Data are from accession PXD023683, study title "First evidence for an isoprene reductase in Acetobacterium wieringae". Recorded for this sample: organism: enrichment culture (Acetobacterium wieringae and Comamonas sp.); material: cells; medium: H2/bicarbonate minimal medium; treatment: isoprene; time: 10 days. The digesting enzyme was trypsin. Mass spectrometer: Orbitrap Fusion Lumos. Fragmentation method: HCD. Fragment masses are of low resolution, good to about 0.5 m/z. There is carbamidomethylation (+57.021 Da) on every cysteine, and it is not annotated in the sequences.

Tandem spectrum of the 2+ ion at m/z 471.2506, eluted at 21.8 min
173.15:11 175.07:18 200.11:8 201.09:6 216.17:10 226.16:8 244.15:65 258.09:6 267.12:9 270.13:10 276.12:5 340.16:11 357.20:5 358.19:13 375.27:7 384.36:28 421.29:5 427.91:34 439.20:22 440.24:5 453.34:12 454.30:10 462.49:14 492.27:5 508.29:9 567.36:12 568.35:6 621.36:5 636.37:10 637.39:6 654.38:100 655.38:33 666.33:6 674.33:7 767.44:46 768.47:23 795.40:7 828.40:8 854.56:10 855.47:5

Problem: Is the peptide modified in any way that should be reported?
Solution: No reportable modification.

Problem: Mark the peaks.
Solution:
276.12 → y2
439.20 → y3
567.36 → y4
654.38 → y5
767.44 → y6
384.36 → y6 2+
854.56 → y7
427.91 → y7 2+
175.07 → b2
375.27 → b4
666.33 → b6
795.40 → b7
258.09 → y2-H2O
421.29 → y3-H2O
636.37 → y5-H2O
270.13 → b3-H2O
357.20 → b4-H2O
462.49 → precursor-H2O 2+
440.24 → y3 13C
655.38 → y5 13C
768.47 → y6 13C
855.47 → y7 13C

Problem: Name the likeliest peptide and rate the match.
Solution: SSISKYEK
Reliability: 0.99

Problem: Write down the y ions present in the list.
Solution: y2, y3, y4, y5, y6 and y7.

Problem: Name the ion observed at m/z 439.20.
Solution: The m/z 439.20 peak is y3, meaning the last 3 residues (YEK), charge 1+.